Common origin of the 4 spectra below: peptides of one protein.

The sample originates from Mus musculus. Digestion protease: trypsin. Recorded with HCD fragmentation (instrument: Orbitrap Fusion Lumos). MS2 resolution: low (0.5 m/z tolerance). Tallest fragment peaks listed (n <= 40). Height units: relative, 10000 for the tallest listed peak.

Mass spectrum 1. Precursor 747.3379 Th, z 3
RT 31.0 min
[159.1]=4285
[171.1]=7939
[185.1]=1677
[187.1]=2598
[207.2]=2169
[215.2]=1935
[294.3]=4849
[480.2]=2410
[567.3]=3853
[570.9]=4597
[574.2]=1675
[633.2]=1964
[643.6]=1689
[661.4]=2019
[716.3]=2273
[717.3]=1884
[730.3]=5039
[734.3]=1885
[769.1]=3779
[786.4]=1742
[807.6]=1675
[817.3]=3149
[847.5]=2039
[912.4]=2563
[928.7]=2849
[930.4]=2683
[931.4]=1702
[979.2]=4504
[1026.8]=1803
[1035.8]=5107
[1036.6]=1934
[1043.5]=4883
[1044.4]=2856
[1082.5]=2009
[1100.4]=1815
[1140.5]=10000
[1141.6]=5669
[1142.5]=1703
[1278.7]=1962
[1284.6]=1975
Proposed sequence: AVLTCSEHDGSPPSEYSWFK
Match probability: 0.99
Competing matches: none in contention
Assigned peaks:
m/z 159.1: immonium W
m/z 171.1: b2
m/z 294.3: y2
m/z 480.2: y3
m/z 567.3: y4
m/z 570.9: y9^2+
m/z 730.3: y5
m/z 769.1: y13^2+
m/z 928.7: y16^2+
m/z 979.2: y17^2+
m/z 1035.8: y18^2+
m/z 1043.5: y8
m/z 1044.4: y8 iso1
m/z 1082.5: b11-H2O
m/z 1100.4: b11
m/z 1140.5: y9
m/z 1141.6: y9 iso1
m/z 1284.6: y11

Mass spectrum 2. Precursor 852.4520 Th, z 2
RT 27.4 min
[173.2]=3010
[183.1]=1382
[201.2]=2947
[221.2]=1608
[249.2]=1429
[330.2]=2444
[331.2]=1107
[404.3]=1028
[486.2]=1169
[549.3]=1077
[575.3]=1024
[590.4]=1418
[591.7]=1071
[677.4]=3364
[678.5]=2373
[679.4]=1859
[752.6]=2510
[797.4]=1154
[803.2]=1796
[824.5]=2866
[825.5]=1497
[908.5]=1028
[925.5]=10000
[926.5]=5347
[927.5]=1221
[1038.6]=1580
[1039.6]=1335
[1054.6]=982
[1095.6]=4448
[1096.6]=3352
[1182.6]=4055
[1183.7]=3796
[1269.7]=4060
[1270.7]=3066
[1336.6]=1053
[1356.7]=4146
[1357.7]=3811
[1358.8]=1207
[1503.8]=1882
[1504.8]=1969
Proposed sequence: VTFSSSGITFSSVTRK
Match probability: 0.99
Competing matches: none in contention
Assigned peaks:
m/z 173.2: a2
m/z 183.1: b2-H2O
m/z 201.2: b2
m/z 330.2: b3-H2O
m/z 404.3: y3
m/z 590.4: y5
m/z 591.7: y11^2+
m/z 677.4: y6
m/z 752.6: y14^2+
m/z 803.2: y15^2+
m/z 824.5: y7
m/z 825.5: y7 iso1
m/z 908.5: y8-NH3
m/z 925.5: y8
m/z 926.5: y8 iso1
m/z 1038.6: y9
m/z 1095.6: y10
m/z 1096.6: y10 iso1
m/z 1182.6: y11
m/z 1183.7: y11 iso1
m/z 1269.7: y12
m/z 1270.7: y12 iso1
m/z 1356.7: y13
m/z 1357.7: y13 iso1
m/z 1503.8: y14
m/z 1504.8: y14 iso1

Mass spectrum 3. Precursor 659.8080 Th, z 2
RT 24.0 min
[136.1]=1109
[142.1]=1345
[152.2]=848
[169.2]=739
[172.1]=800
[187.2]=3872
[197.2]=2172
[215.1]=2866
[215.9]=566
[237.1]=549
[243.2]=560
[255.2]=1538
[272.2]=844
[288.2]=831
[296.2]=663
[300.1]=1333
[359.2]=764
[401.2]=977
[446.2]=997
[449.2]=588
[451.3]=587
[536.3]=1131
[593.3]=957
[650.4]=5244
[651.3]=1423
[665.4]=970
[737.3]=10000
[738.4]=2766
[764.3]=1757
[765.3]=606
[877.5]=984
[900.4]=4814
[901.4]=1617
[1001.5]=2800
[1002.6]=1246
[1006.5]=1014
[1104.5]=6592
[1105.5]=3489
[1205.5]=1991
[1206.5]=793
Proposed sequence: LTCTYSGFSSPR
Match probability: 0.99
Competing matches: none in contention
Assigned peaks:
m/z 136.1: immonium Y
m/z 187.2: a2
m/z 197.2: b2-H2O
m/z 215.1: b2
m/z 255.2: y2-NH3
m/z 272.2: y2
m/z 300.1: b3-H2O
m/z 359.2: y3
m/z 401.2: b4-H2O
m/z 446.2: y4
m/z 593.3: y5
m/z 650.4: y6
m/z 737.3: y7
m/z 738.4: y7 iso1
m/z 900.4: y8
m/z 901.4: y8 iso1
m/z 1001.5: y9
m/z 1002.6: y9 iso1
m/z 1104.5: y10
m/z 1105.5: y10 iso1
m/z 1205.5: y11
m/z 1206.5: y11 iso1

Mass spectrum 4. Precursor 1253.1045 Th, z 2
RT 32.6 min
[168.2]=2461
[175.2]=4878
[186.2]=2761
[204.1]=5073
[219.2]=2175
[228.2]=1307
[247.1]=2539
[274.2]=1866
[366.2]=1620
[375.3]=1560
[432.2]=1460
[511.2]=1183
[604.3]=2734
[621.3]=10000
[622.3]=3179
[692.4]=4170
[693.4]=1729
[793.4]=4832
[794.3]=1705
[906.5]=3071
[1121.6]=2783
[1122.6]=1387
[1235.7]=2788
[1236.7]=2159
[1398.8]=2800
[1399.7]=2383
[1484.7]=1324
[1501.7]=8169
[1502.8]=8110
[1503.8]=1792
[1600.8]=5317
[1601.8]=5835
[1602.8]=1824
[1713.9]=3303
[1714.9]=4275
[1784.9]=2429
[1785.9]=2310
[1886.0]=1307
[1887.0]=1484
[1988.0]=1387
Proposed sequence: FVQGSTTALVCYNSQITAPYADR
Match probability: 0.99
Competing matches: none in contention
Assigned peaks:
m/z 175.2: y1
m/z 219.2: a2
m/z 247.1: b2
m/z 375.3: b3
m/z 432.2: b4
m/z 604.3: y5-NH3
m/z 621.3: y5
m/z 622.3: y5 iso1
m/z 692.4: y6
m/z 793.4: y7
m/z 794.3: y7 iso1
m/z 906.5: y8
m/z 1121.6: y10
m/z 1122.6: y10 iso1
m/z 1235.7: y11
m/z 1236.7: y11 iso1
m/z 1398.8: y12
m/z 1399.7: y12 iso1
m/z 1484.7: y13-NH3
m/z 1501.7: y13
m/z 1502.8: y13 iso1
m/z 1600.8: y14
m/z 1601.8: y14 iso1
m/z 1713.9: y15
m/z 1714.9: y15 iso1
m/z 1784.9: y16
m/z 1785.9: y16 iso1
m/z 1886.0: y17
m/z 1887.0: y17 iso1

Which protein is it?
Junctional adhesion molecule A (F11r, O88792).

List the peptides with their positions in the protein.
LTCTYSGFSSPR (47-58), FVQGSTTALVCYNSQITAPYADR (63-85), VTFSSSGITFSSVTRK (86-101), AVLTCSEHDGSPPSEYSWFK (148-167).

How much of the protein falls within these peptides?
Of 300 residues, they cover 71 (24%).